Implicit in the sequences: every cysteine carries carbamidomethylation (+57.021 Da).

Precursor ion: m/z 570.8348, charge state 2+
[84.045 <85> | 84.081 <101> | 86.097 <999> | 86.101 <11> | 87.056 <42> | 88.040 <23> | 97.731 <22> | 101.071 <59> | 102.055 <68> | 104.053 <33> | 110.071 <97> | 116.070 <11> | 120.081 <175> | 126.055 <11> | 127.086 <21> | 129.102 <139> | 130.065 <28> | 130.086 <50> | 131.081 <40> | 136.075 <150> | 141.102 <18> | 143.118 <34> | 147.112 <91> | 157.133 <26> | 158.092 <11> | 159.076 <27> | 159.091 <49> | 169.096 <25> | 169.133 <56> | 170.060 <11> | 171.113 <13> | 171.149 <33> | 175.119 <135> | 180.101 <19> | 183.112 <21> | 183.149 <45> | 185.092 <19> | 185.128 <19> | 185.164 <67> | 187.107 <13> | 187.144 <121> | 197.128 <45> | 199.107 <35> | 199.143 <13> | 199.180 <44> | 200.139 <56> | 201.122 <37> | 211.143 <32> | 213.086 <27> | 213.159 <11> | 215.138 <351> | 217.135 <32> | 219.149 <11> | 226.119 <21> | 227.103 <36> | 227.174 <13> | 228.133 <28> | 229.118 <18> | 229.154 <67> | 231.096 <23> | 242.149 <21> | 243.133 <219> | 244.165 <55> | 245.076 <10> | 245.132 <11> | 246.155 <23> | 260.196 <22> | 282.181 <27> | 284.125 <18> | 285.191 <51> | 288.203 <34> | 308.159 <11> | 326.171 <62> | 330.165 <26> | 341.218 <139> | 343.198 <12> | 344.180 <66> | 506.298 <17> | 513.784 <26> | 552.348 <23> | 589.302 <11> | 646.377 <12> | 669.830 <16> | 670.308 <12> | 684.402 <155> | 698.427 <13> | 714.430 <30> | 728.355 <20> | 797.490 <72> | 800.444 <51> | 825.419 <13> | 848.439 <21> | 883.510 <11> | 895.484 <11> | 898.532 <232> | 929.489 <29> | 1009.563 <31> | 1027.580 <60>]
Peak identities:
mz,ion
175.119,y1 +R
288.203,y2 +I
285.191,y5^2 +PAL
684.402,y6 +D
797.490,y7 +L
898.532,y8 +T
1027.580,y9 +E
243.133,b2 +IE
344.180,b3 +T
158.092,y1-NH3
552.348,y5-NH3
1009.563,y9-H2O
326.171,b3-H2O
215.138,a2
141.102,int(PA-CO)
157.133,int(AL-CO)
169.096,int(PA)
185.092,int(DP-CO)
185.128,int(AL)
199.180,int(LI-CO)
201.122,int(LD-CO)
213.086,int(DP)
227.174,int(LI)
229.118,int(LD)
231.096,int(ET)
282.181,int(PAL)
284.125,int(DPA)
330.165,int(TLD)
84.045,imm(E-H2O)
86.097,imm(L/I)
88.040,imm(D)
102.055,imm(E)
Candidate peptides: {"IETLDPALIR": "99%"}
Molecular formula: C51H89N13O16; Precursor error: +0.0 ppm; Intensity explained: 54%; Cleavages seen: 7 of 9; From protein: 26S proteasome regulatory subunit 4 (Psmc1, P62192); Observed mass: 1139.655 Da; Residues whose order the peaks leave open: P6-L8

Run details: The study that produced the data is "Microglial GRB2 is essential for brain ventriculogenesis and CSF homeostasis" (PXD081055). Organism of origin: Mus musculus. The sample: material: whole brain; genotype: wild type (Grb2 fl/fl control). enzyme=trypsin. MS2 spectra: HCD, acquired on Q Exactive Plus.